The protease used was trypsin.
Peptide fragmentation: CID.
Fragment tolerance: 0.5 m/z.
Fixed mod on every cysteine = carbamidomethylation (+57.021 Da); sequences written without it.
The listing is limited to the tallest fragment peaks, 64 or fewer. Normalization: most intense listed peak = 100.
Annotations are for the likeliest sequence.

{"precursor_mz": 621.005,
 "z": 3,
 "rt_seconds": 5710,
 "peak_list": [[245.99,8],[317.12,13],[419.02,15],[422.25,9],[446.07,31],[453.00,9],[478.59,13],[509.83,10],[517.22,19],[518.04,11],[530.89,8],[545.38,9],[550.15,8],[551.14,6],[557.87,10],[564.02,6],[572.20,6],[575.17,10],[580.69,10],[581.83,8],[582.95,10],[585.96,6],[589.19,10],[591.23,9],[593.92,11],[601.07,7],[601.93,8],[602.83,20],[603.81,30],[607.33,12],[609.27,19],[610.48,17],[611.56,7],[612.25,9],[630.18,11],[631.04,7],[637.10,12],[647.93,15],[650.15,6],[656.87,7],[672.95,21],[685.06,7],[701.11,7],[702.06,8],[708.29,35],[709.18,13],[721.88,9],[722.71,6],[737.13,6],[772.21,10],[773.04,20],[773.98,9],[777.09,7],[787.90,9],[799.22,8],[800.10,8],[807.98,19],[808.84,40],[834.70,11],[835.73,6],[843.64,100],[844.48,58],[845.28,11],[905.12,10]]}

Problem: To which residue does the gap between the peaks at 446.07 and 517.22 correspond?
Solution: A difference of 71.15 is observed; it matches alanine (A), residue mass 71.04.

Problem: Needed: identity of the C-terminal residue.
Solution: That is arginine (R).

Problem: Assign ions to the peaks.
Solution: y2 = 245.99, y3 = 317.12, y4 = 446.07, y5 = 517.22, y6 = 630.18, y9++ = 509.83, y10++ = 545.38, y11++ = 580.69, b8++ = 422.25, b12++ = 672.95, b13++ = 708.29, b14++ = 773.04, b15++ = 808.84, y6-H2O = 612.25, b16++ or b8 = 843.64

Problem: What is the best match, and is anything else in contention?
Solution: QAQFLLAAIQM(ox)IAEAAR (98%)

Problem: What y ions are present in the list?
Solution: y2, y3, y4, y5, y6, y9, y10 and y11.